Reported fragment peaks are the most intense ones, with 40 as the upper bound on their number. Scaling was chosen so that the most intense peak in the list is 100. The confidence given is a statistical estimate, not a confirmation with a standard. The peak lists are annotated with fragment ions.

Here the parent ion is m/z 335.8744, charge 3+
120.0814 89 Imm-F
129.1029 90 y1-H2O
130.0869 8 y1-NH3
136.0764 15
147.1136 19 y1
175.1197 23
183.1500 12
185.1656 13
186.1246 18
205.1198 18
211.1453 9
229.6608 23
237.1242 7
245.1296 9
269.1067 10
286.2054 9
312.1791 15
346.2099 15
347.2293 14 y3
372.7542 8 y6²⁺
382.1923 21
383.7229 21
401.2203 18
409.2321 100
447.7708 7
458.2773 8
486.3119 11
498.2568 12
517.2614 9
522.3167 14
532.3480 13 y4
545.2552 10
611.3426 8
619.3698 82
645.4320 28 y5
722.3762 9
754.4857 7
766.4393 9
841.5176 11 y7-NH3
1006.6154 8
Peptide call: FNVLK(cam)VTK
Probability correct: 0.90
Mods: carbamidomethylation on K5; Formula: C47H80N12O12; Error: -0.5 ppm; Explained intensity: 34%; Bond coverage: 5 of 7; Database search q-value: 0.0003; Protein match: Small ribosomal subunit protein uS17 (RPS11, P62280); Protein positions: 140-147

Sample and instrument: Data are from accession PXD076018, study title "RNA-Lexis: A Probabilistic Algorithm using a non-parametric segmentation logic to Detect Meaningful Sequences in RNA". The sample was sourced from Homo sapiens. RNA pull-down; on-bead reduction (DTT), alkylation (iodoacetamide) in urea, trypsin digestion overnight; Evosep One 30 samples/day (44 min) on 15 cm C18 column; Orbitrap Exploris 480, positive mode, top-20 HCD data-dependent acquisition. The protease here was trypsin. Instrument = Orbitrap Exploris 480. Fragment peaks have been charge-reduced to 1+ wherever their charge could be determined.